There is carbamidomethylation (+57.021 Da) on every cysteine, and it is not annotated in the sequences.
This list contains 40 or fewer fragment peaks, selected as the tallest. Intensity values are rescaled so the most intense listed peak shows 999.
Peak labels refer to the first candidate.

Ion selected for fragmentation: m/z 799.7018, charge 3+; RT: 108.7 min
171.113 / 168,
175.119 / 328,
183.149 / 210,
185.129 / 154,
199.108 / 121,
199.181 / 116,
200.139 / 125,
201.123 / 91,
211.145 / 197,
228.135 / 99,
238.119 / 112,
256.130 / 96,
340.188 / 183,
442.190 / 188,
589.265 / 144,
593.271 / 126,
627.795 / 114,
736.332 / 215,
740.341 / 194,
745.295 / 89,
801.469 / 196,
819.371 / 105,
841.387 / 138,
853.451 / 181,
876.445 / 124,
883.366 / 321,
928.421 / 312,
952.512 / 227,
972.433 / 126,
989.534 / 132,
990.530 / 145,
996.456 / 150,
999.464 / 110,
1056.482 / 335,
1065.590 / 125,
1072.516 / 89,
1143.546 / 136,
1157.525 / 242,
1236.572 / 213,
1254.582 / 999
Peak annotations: 175.119 -> y1 | 593.271 -> y5 | 740.341 -> y6 | 841.387 -> y7 | 928.421 -> y8 | 999.464 -> y9 | 1056.482 -> y10 | 1157.525 -> y11 | 1254.582 -> y12 | 627.795 -> y12²⁺ | 185.129 -> b2 | 589.265 -> b5 | 736.332 -> b6 | 883.366 -> b7 | 996.456 -> b8 | 1236.572 -> y12-H2O | 819.371 -> b7-CH4SO | 171.113 -> internal-PT-CO | 199.108 -> internal-PT | 238.119 -> internal-PTG-H2O | 256.130 -> internal-PTG
Putative peptide: LAM(+15.99)QEFM(+15.99)IFPTGASTFSEAMR
Certainty: very high
Modified residues: oxidation on M3 and oxidation on M7
Elemental formula: C105H161N25O33S3
Precursor mass error: -0.6 ppm
Bonds covered: 14 of 20
Precursor neutral mass: 2396.084 Da

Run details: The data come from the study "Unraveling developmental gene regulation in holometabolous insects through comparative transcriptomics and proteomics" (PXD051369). Organism: Bombyx mori. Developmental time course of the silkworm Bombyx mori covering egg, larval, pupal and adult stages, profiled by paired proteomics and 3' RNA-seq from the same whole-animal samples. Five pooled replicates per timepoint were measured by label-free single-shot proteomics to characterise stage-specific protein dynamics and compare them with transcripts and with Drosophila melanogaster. The protease used was trypsin. The fragmentation method was HCD, and the measurements were made on Orbitrap Exploris 480.